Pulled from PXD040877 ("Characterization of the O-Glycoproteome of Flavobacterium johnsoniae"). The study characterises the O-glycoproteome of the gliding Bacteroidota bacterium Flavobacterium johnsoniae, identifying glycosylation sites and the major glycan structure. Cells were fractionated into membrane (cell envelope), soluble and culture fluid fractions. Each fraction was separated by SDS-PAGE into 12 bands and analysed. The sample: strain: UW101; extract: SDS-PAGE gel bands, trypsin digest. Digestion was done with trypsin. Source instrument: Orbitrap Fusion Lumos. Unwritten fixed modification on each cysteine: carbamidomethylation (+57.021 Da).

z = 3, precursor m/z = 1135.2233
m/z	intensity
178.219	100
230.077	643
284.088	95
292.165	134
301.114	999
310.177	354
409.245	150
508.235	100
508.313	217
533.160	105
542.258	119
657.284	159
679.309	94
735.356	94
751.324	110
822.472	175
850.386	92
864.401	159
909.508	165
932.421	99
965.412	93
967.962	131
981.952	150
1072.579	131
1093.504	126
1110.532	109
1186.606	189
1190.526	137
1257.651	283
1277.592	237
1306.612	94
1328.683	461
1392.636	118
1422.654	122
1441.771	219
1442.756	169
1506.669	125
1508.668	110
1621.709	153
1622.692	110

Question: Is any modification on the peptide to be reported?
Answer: Nope.

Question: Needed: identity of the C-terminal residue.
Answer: It is lysine (K).

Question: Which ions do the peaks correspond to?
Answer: 230.077 -> b2 | 284.088 -> b3-NH3 | 292.165 -> y2-H2O | 301.114 -> b3 | 310.177 -> y2 | 409.245 -> y3 | 508.235 -> int. PCHL | 508.313 -> y4 | 542.258 -> b6 | 657.284 -> b7 | 735.356 -> int. PCHLIN | 822.472 -> y8 | 909.508 -> y9 | 932.421 -> b17^2 | 981.952 -> b18^2 | 1186.606 -> y11 | 1257.651 -> y12 | 1277.592 -> b12 | 1328.683 -> y13 | 1441.771 -> y14 | 1506.669 -> b14

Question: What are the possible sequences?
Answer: NDALGADPCHLINDDKNVIAANYSGGSIVVYK
Confidence: very strong, 99%
Other possibilities: none